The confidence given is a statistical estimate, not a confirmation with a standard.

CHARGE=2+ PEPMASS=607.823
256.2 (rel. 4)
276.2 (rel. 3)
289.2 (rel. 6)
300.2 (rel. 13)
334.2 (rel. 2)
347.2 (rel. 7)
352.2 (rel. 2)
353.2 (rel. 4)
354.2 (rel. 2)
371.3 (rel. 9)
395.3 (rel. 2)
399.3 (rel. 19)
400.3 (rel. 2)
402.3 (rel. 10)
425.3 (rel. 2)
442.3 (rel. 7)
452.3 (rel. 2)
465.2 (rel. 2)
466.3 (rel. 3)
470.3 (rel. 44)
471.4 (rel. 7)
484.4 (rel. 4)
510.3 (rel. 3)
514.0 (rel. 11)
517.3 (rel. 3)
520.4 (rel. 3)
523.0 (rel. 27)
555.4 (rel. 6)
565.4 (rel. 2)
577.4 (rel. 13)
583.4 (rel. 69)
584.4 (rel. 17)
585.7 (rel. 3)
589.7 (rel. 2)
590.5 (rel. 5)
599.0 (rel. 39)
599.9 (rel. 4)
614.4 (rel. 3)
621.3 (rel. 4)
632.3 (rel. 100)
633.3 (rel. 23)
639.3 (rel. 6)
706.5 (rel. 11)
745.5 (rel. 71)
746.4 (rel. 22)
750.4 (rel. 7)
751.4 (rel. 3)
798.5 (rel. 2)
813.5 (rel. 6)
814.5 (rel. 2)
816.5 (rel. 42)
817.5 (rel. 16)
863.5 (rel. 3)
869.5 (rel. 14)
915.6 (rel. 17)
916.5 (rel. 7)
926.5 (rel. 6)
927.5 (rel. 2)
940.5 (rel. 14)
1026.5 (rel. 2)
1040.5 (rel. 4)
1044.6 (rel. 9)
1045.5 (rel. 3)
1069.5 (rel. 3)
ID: AVEVALN(+0.98)DLNR (confidence 98%)
Mods: deamidation on N7
Molecular formula: C51H87N15O19
Calculated monoisotopic mass: 1213.6303 Da
Intensity explained: 81%
Bond coverage: 9 of 10
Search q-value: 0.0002
Neutral mass: 1213.631 Da
Order taken from the database: A1-V2
Identified fragments:
632.3 → y5
745.5 → y6
583.4 → b6
470.3 → b5
816.5 → y7
599.0 → p-H2O++
523.0 → y9++
633.3 → y5 isotope
746.4 → y6 isotope
399.3 → b4
915.6 → y8
584.4 → b6 isotope
817.5 → y7 isotope
300.2 → b3
514.0 → y9-H2O++
402.3 → y3
371.3 → a4
1044.6 → y9
471.4 → b5 isotope
916.5 → y8 isotope
813.5 → b8
289.2 → y2
926.5 → b9
555.4 → a6
1040.5 → b10
517.3 → y4
1045.5 → y9 isotope
614.4 → y5-H2O
400.3 → b4 isotope
452.3 → b5-H2O
565.4 → b6-H2O
798.5 → y7-H2O
814.5 → b8 isotope
927.5 → b9 isotope
1026.5 → y9-H2O

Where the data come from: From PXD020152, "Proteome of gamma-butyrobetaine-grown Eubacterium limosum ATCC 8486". Species: Eubacterium limosum. Conditions of this sample: strain: ATCC 8486; genome: CP019962.1; material: cells; treatment: gamma-butyrobetaine as growth substrate; dose: 50 mM; medium: defined anaerobic low salt medium. Digestion: trypsin. The instrument used was Orbitrap Fusion. Low-resolution MS/MS; allow 0.5 m/z on fragment masses.